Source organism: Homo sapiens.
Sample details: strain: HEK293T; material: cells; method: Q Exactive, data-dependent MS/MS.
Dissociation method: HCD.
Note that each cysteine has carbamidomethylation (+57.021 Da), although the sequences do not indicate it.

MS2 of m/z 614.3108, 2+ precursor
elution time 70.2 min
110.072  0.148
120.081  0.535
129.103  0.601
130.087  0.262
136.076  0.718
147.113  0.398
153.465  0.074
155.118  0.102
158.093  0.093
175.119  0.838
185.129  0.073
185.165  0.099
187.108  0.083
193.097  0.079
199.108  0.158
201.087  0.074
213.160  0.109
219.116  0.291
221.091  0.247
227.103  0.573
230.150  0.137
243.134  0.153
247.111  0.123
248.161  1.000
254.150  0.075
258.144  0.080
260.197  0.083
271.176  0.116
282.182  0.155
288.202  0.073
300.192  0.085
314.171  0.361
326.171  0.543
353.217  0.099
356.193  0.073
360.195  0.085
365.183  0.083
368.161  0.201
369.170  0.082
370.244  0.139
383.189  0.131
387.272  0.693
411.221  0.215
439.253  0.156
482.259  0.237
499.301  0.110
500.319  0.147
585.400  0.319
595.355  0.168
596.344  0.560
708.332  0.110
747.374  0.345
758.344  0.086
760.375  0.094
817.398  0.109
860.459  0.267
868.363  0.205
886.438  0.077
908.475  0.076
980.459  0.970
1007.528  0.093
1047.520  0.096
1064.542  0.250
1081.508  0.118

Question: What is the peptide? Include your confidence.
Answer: YGFINRNDTK [99%]

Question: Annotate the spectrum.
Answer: 147.113 y1, 248.161 y2, 747.374 y6, 860.459 y7, 1007.528 y8, 1064.542 y9, 221.091 b2, 368.161 b3, 980.459 b8, 1081.508 b9, 129.103 y1-H2O, 130.087 y1-NH3, 230.150 y2-H2O, 365.183 y6-H2O++, 1047.520 y9-NH3, 193.097 a2, 120.081 Imm-F, 136.076 Imm-Y